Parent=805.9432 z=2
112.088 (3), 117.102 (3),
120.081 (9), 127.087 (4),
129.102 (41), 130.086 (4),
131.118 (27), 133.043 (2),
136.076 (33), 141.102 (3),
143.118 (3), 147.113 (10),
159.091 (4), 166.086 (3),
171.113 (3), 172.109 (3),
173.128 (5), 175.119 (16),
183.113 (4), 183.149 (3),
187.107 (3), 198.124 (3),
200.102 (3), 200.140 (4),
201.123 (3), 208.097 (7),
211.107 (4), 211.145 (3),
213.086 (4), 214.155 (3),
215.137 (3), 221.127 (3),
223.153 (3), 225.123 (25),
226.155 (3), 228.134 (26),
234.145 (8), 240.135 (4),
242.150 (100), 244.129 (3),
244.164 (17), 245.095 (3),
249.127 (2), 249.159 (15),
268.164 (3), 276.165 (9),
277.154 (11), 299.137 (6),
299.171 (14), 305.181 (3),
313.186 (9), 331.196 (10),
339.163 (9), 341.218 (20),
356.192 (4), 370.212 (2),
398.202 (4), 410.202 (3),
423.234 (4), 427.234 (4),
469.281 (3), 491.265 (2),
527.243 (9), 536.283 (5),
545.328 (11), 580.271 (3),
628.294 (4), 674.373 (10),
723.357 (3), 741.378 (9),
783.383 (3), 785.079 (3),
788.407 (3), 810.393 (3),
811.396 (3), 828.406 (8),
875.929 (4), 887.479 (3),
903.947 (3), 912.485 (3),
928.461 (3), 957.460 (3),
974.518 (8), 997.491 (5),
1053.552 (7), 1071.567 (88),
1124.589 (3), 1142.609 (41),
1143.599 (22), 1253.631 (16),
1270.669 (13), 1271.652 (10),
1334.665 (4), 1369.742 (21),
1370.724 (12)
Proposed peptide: LQVQAPSNVETLSPK
Certainty: 99%
Modifications: none
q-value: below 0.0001
Protein: Uncharacterized protein (DPMN_102110, A0A9D4LJX8)
Location: 1045-1059
Protein's organism: Dreissena polymorpha
Residues the ladder does not order: L1-Q2, N8-V9, T11-L12
Annotation:
147.113 y(1)
244.164 y(2)
331.196 y(3)
545.328 y(5)
674.373 y(6)
887.479 y(8)
974.518 y(9)
1071.567 y(10)
536.283 y(10)^2+
1142.609 y(11)
1270.669 y(12)
1369.742 y(13)
242.150 b(2)
341.218 b(3)
469.281 b(4)
129.102 y(1)-18
130.086 y(1)-17
226.155 y(2)-18
313.186 y(3)-18
1053.552 y(10)-18
1124.589 y(11)-18
1253.631 y(12)-17
225.123 b(2)-17
214.155 a(2)
172.109 QA-28 internal
173.128 LS-28 internal
183.113 LS-18 internal
200.102 QA internal
200.140 QV-28 internal
201.123 LS internal
215.137 TL internal
228.134 QV internal
299.137 PSN internal
299.171 VQA internal
356.192 QVQ internal
398.202 PSNV internal
527.243 PSNVE internal
628.294 PSNVET internal

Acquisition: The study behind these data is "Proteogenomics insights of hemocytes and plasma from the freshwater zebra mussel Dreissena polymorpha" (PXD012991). Sample source (organism): Dreissena polymorpha. Protease for the digest: trypsin. Recorded on Q Exactive.